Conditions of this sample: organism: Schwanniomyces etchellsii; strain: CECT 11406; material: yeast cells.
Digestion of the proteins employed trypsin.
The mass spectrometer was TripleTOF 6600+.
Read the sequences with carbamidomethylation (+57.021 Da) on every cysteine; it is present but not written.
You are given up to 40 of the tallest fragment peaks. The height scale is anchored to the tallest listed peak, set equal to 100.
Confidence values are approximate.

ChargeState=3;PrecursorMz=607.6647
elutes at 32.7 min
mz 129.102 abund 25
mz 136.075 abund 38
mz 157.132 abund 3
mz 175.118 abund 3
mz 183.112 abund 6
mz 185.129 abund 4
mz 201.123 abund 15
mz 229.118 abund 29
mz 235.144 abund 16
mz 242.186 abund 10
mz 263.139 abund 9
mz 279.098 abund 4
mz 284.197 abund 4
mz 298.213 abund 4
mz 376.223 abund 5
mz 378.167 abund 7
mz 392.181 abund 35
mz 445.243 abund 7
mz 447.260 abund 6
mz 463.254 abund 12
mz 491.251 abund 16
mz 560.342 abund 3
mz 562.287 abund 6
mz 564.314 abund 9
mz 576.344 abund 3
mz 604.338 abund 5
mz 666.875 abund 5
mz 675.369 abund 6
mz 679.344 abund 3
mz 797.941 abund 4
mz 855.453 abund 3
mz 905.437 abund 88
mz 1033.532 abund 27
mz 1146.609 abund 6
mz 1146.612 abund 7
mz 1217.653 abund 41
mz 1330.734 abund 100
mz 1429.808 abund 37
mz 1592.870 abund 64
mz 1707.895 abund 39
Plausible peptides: {"LDYVLALKPEDFLER": 0.99}
Modified residues: none | Intensity explained: 90% | Precursor neutral mass: 1819.972 Da
Assignments: 136.075 (imm(Y)), 157.132 (internal LA-CO), 175.118 (y1+), 185.129 (internal LA), 201.123 (a2+), 229.118 (b2+), 235.144 (internal YV-CO), 242.186 (internal LK), 263.139 (internal YV), 279.098 (internal DY), 284.197 (internal VLA), 298.213 (internal LAL), 376.223 (internal YVL), 378.167 (internal DYV), 392.181 (b3+), 447.260 (internal YVLA), 463.254 (a4+), 491.251 (b4+), 564.314 (y4+), 604.338 (b5+), 675.369 (b6+), 679.344 (y5+), 905.437 (y7+), 1033.532 (y8+), 1146.612 (y9+), 1217.653 (y10+), 1330.734 (y11+), 1429.808 (y12+), 1592.870 (y13+), 1707.895 (y14+)